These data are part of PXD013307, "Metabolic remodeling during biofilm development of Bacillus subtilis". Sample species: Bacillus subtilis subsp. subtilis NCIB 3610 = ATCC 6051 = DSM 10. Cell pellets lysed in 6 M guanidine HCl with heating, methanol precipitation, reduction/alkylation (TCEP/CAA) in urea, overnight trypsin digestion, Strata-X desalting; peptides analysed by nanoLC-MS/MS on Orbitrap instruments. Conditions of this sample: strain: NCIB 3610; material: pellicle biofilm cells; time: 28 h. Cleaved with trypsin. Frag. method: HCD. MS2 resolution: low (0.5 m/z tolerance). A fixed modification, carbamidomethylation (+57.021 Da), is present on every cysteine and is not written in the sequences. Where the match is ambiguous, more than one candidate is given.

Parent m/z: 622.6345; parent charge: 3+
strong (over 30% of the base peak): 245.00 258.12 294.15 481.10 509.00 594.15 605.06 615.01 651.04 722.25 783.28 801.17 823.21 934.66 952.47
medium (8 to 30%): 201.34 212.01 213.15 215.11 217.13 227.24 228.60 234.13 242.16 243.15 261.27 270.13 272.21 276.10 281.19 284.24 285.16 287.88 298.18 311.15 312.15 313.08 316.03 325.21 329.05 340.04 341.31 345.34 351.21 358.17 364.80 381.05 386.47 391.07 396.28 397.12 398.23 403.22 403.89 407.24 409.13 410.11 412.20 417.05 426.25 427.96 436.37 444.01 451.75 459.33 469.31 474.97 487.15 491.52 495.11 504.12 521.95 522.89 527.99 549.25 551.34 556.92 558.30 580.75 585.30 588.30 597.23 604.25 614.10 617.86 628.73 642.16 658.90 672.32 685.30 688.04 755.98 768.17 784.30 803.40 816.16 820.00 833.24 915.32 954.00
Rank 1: EDIEQWIETAEDIFK - firm, 99%
Modifications: none | Elemental formula: C84H124N18O30 | Theoretical neutral mass: 1864.8731 Da | Precursor error: +4.6 ppm | Matched intensity: 24% | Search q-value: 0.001 | Protein match: ESX secretion system protein YukB (yukB, C0SPA7) | Protein positions: 1344-1358 | Neutral mass: 1864.882 Da | Order taken from the database: E1-D2, E11-D12, F14-K15
Peak annotations:
m/z 952.47: y8
m/z 823.21: y7
m/z 615.01: b5
m/z 245.00: b2
m/z 801.17: b6
m/z 722.25: y6
m/z 294.15: y2
m/z 783.28: b6-H2O
m/z 651.04: y5
m/z 412.20: y7²⁺
m/z 407.24: y3
m/z 784.30: b6-H2O M+1
m/z 487.15: b4
m/z 358.17: b3